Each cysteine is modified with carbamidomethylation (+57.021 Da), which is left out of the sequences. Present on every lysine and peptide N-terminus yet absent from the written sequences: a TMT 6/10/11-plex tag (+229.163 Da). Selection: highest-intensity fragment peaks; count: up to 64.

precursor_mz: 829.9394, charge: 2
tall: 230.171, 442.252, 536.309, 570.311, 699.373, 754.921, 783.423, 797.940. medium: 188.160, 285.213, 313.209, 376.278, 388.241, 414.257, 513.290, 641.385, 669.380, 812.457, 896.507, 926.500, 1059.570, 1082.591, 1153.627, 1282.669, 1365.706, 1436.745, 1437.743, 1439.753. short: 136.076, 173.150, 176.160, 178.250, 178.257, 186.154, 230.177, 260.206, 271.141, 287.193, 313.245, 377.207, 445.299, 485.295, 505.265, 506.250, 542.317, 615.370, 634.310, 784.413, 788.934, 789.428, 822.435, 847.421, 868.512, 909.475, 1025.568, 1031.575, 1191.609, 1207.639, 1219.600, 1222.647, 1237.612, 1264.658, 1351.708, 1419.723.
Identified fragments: 376.278 [y1 +K]; 536.309 [y2 +C]; 699.373 [y3 +Y]; 812.457 [y4 +L]; 926.500 [y5 +N]; 1025.568 [y6 +V]; 513.290 [y6 2+]; 1082.591 [y7 +G]; 1153.627 [y8 +A]; 1282.669 [y9 +E]; 377.207 [b1 +M(ox)]; 506.250 [b2 +E]; 634.310 [b4 +AG]; 847.421 [b6 +VN]; 909.475 [y5-NH3]; 1264.658 [y9-H2O]; 442.252 [b2-CH4SO]; 570.311 [b4-CH4SO]; 669.380 [b5-CH4SO]; 783.423 [b6-CH4SO]; 896.507 [b7-CH4SO]; 1059.570 [b8-CH4SO]; 1219.600 [b9-CH4SO]; 797.940 [prec-CH4SO 2+]; 271.141 [internal-GVN]; 136.076 [imm(Y)]; 230.171 [tag ion]
Peptide call: M(ox)EAGVNLYCK [confident]
Mods: oxidation on M1
Formula: C66[13C]8H121N15[15N]2O21S2
Precursor mass error: +4.2 ppm
Explained intensity: 67%
Bonds covered: 9 of 9
Protein: Chaperone protein HtpG (htpG, Q24VT7)
Residues: 281-290
Order not fixed by the main ion series: none

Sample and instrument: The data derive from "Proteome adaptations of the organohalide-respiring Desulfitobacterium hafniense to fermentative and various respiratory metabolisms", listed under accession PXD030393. The origin of the sample is Desulfitobacterium hafniense DCB-2. Conditions of this sample: strain: DCB-2; material: cells; extract: OFF-Gel peptide fraction; fraction: 06. Protease for the digest: trypsin. Instrument used: Orbitrap Fusion Lumos. Fragmentation used: HCD.